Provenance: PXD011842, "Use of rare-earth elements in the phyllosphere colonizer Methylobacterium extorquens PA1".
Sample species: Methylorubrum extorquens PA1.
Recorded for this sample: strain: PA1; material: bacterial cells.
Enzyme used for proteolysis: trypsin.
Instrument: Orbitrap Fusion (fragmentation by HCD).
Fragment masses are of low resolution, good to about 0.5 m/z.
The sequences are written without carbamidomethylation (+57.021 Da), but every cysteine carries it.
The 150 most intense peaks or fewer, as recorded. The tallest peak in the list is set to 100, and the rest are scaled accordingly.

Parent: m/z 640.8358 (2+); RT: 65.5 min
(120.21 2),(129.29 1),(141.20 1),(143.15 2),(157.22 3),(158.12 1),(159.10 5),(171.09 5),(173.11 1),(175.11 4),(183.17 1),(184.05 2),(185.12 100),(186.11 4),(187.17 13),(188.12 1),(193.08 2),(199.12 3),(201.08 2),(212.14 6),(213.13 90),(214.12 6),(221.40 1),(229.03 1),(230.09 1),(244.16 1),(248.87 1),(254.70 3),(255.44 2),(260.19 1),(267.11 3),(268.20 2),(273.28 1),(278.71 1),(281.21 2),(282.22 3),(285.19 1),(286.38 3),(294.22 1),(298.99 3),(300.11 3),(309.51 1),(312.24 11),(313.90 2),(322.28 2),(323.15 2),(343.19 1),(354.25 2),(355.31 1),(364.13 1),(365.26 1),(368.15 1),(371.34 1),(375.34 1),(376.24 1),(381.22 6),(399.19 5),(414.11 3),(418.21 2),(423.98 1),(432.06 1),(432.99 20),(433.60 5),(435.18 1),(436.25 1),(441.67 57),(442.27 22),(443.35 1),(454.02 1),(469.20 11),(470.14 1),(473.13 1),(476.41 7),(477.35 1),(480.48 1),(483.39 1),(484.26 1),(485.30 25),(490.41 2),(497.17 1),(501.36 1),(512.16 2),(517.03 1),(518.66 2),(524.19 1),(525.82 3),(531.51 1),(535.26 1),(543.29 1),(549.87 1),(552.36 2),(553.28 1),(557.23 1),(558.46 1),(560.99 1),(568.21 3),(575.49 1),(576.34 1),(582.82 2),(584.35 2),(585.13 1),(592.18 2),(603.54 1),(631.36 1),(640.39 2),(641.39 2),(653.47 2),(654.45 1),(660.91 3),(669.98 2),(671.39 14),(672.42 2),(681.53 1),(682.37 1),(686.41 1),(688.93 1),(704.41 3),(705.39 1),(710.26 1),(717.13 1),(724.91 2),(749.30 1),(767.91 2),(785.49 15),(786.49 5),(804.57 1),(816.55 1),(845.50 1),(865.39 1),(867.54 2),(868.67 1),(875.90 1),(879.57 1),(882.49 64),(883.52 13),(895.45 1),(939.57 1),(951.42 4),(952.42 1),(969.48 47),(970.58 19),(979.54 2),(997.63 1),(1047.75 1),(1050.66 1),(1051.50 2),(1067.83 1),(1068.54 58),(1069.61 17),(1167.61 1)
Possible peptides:
  LVVSPNSDFFR, 99%
Mods: none; Molecular formula: C59H89N15O17; Calculated monoisotopic mass: 1279.6561 Da; Share of listed intensity explained: 72%; Bonds covered: 9 of 10; Neutral mass: 1279.657 Da; Stretches of unproven order: L1-V2
Assigned peaks: 157.22 (y1-H2O) | 175.11 (y1) | 185.12 (a2) | 213.13 (b2) | 312.24 (b3) | 322.28 (y2) | 381.22 (b4-H2O) | 399.19 (b4) | 432.99 (y7-H2O²⁺) | 441.67 (y7²⁺) | 469.20 (y3) | 470.14 (y3 iso1) | 485.30 (y8²⁺) | 584.35 (y4) | 671.39 (y5) | 672.42 (y5 iso1) | 785.49 (y6) | 786.49 (y6 iso1) | 882.49 (y7) | 883.52 (y7 iso1) | 951.42 (y8-H2O) | 952.42 (y8-H2O iso1) | 969.48 (y8) | 970.58 (y8 iso1) | 1068.54 (y9) | 1069.61 (y9 iso1)